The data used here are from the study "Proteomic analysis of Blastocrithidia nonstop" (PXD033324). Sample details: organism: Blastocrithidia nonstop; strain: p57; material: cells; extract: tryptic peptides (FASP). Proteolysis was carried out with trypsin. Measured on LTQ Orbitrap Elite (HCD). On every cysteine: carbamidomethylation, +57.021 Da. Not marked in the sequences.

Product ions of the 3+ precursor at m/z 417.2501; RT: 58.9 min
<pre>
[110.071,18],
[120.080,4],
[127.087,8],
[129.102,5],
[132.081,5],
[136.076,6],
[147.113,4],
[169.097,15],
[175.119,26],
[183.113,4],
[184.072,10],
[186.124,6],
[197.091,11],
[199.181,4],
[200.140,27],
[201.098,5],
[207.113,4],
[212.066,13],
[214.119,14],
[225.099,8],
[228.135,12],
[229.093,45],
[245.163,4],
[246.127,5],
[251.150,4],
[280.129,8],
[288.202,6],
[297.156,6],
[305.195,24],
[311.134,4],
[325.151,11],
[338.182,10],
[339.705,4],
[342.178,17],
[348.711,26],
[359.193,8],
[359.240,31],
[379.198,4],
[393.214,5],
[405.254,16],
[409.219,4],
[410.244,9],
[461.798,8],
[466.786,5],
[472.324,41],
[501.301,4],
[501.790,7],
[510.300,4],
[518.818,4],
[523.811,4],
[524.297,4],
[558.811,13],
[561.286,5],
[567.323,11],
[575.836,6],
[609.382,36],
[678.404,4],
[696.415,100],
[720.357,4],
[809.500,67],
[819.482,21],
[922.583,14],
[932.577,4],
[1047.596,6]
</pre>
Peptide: VNNLLSHIAIR - 0.50; or VNNLLSHIALR - 0.50
Annotation (top candidate): 110.071 [Imm-H] | 175.119 [y1] | 186.124 [a2] | 197.091 [b2-17] | 200.140 [internal-NL-28] | 201.098 [internal-NN-28] | 214.119 [b2] | 225.099 [internal-SH] | 228.135 [internal-NL] | 229.093 [internal-NN] | 251.150 [internal-HI] | 288.202 [y2] | 305.195 [y5^2+] | 311.134 [b3-17] | 338.182 [internal-LSH] | 339.705 [y6-18^2+] | 342.178 [internal-NNL] | 348.711 [y6^2+] | 359.240 [y3] | 405.254 [y7^2+] | 409.219 [internal-SHIA] | 461.798 [y8^2+] | 472.324 [y4] | 510.300 [y9-17^2+] | 518.818 [y9^2+] | 567.323 [y10-17^2+] | 575.836 [y10^2+] | 609.382 [y5] | 678.404 [y6-18] | 696.415 [y6] | 809.500 [y7] | 922.583 [y8]